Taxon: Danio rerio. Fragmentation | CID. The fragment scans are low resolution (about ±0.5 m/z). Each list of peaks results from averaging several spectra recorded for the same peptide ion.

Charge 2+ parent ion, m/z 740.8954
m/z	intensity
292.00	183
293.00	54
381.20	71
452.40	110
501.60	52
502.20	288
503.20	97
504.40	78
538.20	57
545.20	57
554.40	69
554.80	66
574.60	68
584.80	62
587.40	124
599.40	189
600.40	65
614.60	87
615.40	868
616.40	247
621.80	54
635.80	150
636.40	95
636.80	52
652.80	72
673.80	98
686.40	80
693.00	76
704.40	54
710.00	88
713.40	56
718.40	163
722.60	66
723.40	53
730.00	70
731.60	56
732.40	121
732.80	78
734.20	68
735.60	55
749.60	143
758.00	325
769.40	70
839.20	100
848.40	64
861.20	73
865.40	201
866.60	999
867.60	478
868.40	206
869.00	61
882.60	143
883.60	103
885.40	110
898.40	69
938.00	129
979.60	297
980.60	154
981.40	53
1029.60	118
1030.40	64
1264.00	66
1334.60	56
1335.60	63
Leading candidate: Q[-17.0265]VYQLPGLFAYAK
Match confidence: 0.99
Modified residues: cyclisation to pyroglutamate on Q1
Explained intensity: 54%
Bond coverage: 7 of 12
Order not shown by the fragments: Q1-V2, P6-L8, Y11-K13
Fragment annotation:
866.60  y8
615.40  b5
867.60  y8 iso1
979.60  y9
502.20  b4
616.40  b5 iso1
599.40  y5
980.60  y9 iso1
635.80  y11++
882.60  b8
587.40  a5
1029.60  b9
452.40  y4
883.60  b8 iso1
503.20  b4 iso1
381.20  y3
554.40  y10++
600.40  y5 iso1
1030.40  b9 iso1